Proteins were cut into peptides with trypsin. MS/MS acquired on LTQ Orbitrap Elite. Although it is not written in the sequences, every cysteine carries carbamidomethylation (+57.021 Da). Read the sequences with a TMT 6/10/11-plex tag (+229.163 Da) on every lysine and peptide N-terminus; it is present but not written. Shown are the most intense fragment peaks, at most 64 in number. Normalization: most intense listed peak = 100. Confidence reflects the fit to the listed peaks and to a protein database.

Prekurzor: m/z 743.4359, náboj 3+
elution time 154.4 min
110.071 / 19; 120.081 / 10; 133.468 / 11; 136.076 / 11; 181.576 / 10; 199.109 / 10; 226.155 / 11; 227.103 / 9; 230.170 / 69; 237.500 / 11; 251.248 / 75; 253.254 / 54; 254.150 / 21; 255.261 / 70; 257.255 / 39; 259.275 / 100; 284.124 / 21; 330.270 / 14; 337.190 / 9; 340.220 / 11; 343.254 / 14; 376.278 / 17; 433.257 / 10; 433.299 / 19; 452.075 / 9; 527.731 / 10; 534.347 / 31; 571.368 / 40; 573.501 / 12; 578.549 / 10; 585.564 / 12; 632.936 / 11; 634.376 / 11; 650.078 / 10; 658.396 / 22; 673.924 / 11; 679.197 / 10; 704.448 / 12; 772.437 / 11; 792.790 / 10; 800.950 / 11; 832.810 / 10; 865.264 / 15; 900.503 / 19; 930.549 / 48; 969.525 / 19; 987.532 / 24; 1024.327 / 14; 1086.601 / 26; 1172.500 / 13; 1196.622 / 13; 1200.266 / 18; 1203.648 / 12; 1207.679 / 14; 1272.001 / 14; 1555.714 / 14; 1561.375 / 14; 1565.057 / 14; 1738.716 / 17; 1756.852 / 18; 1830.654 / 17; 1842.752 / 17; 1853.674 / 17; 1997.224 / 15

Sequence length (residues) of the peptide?
17 residues.

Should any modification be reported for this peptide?
Reportable modification: yes; deamidation on N3.

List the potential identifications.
{"ILN(+0.98)SNQSVVIPEGLTGK": "98%"}

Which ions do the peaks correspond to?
{"230.170": "whole tag", "284.124": "PEG internal", "343.254": "b1", "376.278": "y1", "433.299": "y2", "534.347": "y3", "571.368": "b3", "658.396": "b4", "704.448": "y5", "772.437": "b5", "900.503": "b6", "930.549": "y7", "969.525": "b7-H2O", "987.532": "b7", "1086.601": "b8"}